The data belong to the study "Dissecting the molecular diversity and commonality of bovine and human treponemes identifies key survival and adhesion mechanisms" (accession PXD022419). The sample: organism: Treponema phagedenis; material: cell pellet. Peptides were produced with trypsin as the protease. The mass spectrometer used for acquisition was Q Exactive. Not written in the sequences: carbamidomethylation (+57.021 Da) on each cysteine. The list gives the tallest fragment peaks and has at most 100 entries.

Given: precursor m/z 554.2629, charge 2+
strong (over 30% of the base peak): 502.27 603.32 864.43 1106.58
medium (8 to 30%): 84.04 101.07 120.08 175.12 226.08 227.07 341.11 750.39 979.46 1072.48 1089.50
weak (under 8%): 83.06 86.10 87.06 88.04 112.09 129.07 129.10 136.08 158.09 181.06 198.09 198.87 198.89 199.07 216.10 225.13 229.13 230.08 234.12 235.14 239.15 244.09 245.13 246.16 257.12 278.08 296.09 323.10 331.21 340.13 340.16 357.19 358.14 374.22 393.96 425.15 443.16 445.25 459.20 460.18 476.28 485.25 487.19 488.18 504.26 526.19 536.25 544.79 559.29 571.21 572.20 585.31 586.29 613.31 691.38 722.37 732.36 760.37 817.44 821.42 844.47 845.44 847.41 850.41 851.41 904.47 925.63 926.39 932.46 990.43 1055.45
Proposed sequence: QDNFTGAQAR
How sure: 99%
Lower-ranked matches: none in contention
Mods: none
Formula: C45H70N16O17
Matched intensity: 59%
Bonds covered: 9 of 9
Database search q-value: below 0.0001
Precursor neutral mass: 1106.511 Da
Order taken from the database: none
Annotated peaks:
- Q-NH3 immonium, 84.04
- N immonium, 87.06
- D immonium, 88.04
- a1, 101.07
- R-NH3 immonium, 112.09
- F immonium, 120.08
- internal GA, 129.07
- y1-NH3, 158.09
- y1, 175.12
- a2, 216.10
- b2-H2O, 226.08
- b2-NH3, 227.07
- y2-NH3, 229.13
- internal DN, 230.08
- b2, 244.09
- y2, 246.16
- internal GAQ, 257.12
- b3-H2O, 340.13
- b3-NH3, 341.11
- y3-NH3, 357.19
- b3, 358.14
- y3, 374.22
- y4, 445.25
- y5-NH3, 485.25
- b4-H2O, 487.19
- b4-NH3, 488.18
- y5, 502.27
- y6-H2O, 585.31
- y6-NH3, 586.29
- y6, 603.32
- y7, 750.39
- y8-NH3, 847.41
- y8, 864.43
- y9, 979.46